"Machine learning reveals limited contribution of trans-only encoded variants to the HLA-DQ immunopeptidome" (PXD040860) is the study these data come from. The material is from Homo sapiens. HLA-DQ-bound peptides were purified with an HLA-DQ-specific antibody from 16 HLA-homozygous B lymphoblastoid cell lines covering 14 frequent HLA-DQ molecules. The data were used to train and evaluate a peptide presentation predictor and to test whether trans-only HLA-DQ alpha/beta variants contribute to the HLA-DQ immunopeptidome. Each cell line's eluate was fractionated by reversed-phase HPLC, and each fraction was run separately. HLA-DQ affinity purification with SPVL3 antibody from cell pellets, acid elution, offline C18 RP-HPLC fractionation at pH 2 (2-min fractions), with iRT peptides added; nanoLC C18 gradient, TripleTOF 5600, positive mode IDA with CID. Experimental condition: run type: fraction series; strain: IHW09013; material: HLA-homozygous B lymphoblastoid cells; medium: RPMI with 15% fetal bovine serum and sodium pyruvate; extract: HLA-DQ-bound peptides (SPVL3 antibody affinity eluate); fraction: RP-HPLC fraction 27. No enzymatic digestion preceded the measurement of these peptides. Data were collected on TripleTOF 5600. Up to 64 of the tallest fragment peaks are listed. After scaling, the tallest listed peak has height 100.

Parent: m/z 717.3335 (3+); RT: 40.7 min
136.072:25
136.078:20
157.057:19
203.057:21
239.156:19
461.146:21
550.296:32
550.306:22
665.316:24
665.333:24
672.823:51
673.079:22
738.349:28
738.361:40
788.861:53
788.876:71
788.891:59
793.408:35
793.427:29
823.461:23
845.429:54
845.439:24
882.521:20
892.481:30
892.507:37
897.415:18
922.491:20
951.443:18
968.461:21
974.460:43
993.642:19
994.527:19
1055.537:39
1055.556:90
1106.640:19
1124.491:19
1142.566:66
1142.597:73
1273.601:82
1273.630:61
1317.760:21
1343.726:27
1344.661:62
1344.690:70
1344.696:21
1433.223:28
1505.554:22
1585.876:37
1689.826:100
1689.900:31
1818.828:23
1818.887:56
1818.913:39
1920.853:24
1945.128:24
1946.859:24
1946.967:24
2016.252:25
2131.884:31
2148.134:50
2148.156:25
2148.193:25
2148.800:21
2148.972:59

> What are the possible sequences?
1. SDEELTMAMSYVKDDIFR, probability 99%

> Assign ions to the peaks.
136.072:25 [?]
136.078:20 [imm(Y)]
157.057:19 [?]
203.057:21 [?]
239.156:19 [?]
461.146:21 [b4+]
550.296:32 [y4+]
550.306:22 [?]
665.316:24 [?]
665.333:24 [y5+]
672.823:51 [y11++]
673.079:22 [?]
738.349:28 [y12++]
738.361:40 [?]
788.861:53 [?]
788.876:71 [y13++]
788.891:59 [?]
793.408:35 [?]
793.427:29 [y6+]
823.461:23 [?]
845.429:54 [y14++]
845.439:24 [?]
882.521:20 [?]
892.481:30 [y7+]
892.507:37 [?]
897.415:18 [?]
922.491:20 [?]
951.443:18 [?]
968.461:21 [?]
974.460:43 [y16++]
993.642:19 [?]
994.527:19 [?]
1055.537:39 [?]
1055.556:90 [y8+]
1106.640:19 [?]
1124.491:19 [?]
1142.566:66 [?]
1142.597:73 [y9+]
1273.601:82 [?]
1273.630:61 [y10+]
1317.760:21 [?]
1343.726:27 [?]
1344.661:62 [y11+]
1344.690:70 [?]
1344.696:21 [?]
1433.223:28 [?]
1505.554:22 [?]
1585.876:37 [?]
1689.826:100 [y14+]
1689.900:31 [?]
1818.828:23 [?]
1818.887:56 [y15+]
1818.913:39 [?]
1920.853:24 [?]
1945.128:24 [?]
1946.859:24 [?]
1946.967:24 [?]
2016.252:25 [?]
2131.884:31 [?]
2148.134:50 [?]
2148.156:25 [?]
2148.193:25 [?]
2148.800:21 [?]
2148.972:59 [?]

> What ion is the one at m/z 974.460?
m/z 974.460 is labelled y16++, which refers to the last 16 residues (EELTMAMSYVKDDIFR), charge 2+.

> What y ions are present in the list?
y4, y5, y6, y7, y8, y9, y10, y11, y12, y13, y14, y15 and y16.

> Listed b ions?
b4.